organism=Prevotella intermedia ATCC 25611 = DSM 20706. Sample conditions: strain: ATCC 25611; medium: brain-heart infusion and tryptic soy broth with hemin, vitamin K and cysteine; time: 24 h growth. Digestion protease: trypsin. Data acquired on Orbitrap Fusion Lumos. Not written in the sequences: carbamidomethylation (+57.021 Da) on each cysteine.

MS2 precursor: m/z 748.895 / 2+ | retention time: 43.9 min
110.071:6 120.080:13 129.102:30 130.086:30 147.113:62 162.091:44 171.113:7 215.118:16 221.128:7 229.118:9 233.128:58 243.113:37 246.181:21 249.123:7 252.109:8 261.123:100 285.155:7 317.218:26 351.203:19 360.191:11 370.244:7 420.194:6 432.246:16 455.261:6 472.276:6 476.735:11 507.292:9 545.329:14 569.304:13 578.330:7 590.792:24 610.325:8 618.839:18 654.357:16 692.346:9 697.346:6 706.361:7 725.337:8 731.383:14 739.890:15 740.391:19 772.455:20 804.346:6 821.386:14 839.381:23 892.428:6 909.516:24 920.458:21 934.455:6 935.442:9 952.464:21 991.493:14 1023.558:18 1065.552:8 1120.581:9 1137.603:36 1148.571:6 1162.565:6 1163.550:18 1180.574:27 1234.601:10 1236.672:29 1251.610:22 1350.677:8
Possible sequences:
1. [Acetyl]-FAVNNHNILDAVK (confidence 45%)
Precursor neutral mass: 1495.775 Da
Peak annotations: [(261.123, "b2"), (147.113, "y1"), (233.128, "a2"), (162.091, "a1"), (243.113, "b2-H2O"), (1137.603, "y10"), (129.102, "y1-H2O"), (130.086, "y1-NH3"), (1236.672, "y11"), (1180.574, "b10"), (317.218, "y3"), (909.516, "y8"), (590.792, "b10(2+)"), (839.381, "b7"), (1251.610, "b11"), (246.181, "y2"), (952.464, "b8"), (772.455, "y7"), (740.391, "prec-H2O(2+) 13C"), (618.839, "y11(2+)"), (1023.558, "y9"), (1163.550, "b10-NH3"), (654.357, "y12(2+)"), (432.246, "y4"), (739.890, "prec-H2O(2+)"), (545.329, "y5"), (120.080, "Imm-F"), (569.304, "y10(2+)"), (476.735, "b8(2+)"), (360.191, "b3"), (935.442, "b8-NH3"), (229.118, "int(LD)"), (1120.581, "y10-NH3"), (725.337, "b6"), (1350.677, "b12"), (252.109, "int(NH)"), (610.325, "y11-NH3(2+)"), (1065.552, "b9"), (285.155, "int(AVN)"), (171.113, "int(AV)"), (697.346, "a6"), (934.455, "b8-H2O"), (455.261, "y8(2+)"), (110.071, "Imm-H"), (420.194, "b7(2+)"), (1162.565, "b10-H2O")]